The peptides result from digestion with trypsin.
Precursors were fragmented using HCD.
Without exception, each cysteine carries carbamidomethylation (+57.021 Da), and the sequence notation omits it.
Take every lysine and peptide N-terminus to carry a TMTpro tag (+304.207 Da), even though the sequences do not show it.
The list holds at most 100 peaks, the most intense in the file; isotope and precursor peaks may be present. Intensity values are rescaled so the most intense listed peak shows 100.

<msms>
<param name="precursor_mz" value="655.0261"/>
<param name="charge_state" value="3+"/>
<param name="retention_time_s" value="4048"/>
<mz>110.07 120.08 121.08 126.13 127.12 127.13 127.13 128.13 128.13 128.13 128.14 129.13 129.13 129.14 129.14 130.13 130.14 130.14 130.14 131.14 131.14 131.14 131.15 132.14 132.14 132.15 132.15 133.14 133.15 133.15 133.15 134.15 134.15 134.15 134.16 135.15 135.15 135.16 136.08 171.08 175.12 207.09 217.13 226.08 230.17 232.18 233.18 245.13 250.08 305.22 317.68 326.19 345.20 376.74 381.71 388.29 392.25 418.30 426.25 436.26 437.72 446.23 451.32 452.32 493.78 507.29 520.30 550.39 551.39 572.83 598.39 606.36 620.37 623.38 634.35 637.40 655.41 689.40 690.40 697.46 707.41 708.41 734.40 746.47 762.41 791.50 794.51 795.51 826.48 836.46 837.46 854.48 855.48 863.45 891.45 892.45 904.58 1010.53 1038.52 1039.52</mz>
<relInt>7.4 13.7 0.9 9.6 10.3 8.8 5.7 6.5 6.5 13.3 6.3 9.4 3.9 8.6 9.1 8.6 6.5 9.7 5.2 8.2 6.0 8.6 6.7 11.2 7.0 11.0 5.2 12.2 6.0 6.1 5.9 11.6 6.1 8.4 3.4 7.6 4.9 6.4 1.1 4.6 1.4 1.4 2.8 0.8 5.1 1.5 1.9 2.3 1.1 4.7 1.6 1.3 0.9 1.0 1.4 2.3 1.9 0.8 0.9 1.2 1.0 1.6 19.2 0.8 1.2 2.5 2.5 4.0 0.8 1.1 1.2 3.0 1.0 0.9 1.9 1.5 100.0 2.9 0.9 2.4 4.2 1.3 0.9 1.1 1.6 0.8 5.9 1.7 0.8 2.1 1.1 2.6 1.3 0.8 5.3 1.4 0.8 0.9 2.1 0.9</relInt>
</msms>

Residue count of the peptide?
Number of residues: 11.

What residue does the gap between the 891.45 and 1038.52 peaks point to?
The spacing comes out at 147.07. That corresponds to phenylalanine (F), residue mass 147.07.

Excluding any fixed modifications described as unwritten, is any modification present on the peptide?
None to report.

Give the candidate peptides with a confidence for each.
1) SQNQEFMPFVK (high)

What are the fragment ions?
451.32 -> y1, 120.08 -> Imm-F, 128.13 -> reporter ion, 133.14 -> reporter ion, 134.15 -> reporter ion, 132.14 -> reporter ion, 132.15 -> reporter ion, 127.12 -> reporter ion, 130.14 -> reporter ion, 126.13 -> reporter ion, 129.13 -> reporter ion, 129.14 -> reporter ion, 127.13 -> reporter ion, 131.14 -> reporter ion, 129.14 -> reporter ion, 130.13 -> reporter ion, 134.15 -> reporter ion, 131.14 -> reporter ion, 135.15 -> reporter ion, 132.14 -> reporter ion, 131.15 -> reporter ion, 128.13 -> reporter ion, 128.13 -> reporter ion, 130.14 -> reporter ion, 135.16 -> reporter ion, 128.14 -> reporter ion, 134.15 -> reporter ion, 133.15 -> reporter ion, 133.15 -> reporter ion, 131.14 -> reporter ion, 133.15 -> reporter ion, 794.51 -> y4, 127.13 -> reporter ion, 891.45 -> b5, 132.15 -> reporter ion, 130.14 -> reporter ion, 135.15 -> reporter ion, 305.22 -> cleaved tag, 550.39 -> y2, 129.13 -> reporter ion, 134.16 -> reporter ion, 520.30 -> b2, 697.46 -> y3, 1038.52 -> b6, 634.35 -> b3, 392.25 -> b1, 795.51 -> y4 13C, 762.41 -> b4, 892.45 -> b5 13C, 1010.53 -> a6, 121.08 -> Imm-F 13C, 1039.52 -> b6 13C, 452.32 -> y1 13C, 863.45 -> a5, 551.39 -> y2 13C

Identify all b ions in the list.
b1, b2, b3, b4, b5 and b6.